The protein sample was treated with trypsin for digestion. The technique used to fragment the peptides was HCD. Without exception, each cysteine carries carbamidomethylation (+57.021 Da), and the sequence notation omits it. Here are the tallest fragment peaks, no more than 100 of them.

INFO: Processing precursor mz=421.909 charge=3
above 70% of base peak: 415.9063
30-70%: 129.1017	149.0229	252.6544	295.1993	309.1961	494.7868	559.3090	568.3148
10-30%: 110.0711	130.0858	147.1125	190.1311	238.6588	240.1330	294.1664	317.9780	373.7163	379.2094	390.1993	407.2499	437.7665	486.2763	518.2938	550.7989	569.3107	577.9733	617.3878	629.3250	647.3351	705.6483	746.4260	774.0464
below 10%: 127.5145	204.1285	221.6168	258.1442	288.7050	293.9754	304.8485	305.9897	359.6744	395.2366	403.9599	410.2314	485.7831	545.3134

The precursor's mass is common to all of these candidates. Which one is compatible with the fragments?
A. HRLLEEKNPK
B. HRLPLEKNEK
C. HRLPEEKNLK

Answer: B

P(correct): 99%
Peak assignments: 147.1125 -> y1, 390.1993 -> y3, 518.2938 -> y4, 647.3351 -> y5, 485.7831 -> y8^2, 294.1664 -> b2, 407.2499 -> b3, 204.1285 -> b3^2, 252.6544 -> b4^2, 617.3878 -> b5, 309.1961 -> b5^2, 746.4260 -> b6, 373.7163 -> b6^2, 437.7665 -> b7^2, 494.7868 -> b8^2, 559.3090 -> b9^2, 129.1017 -> y1-H2O, 130.0858 -> y1-NH3, 258.1442 -> y2-H2O, 629.3250 -> y5-H2O, 486.2763 -> b8-NH3^2, 550.7989 -> b9-NH3^2, 415.9063 -> p-H2O^3, 110.0711 -> immonium H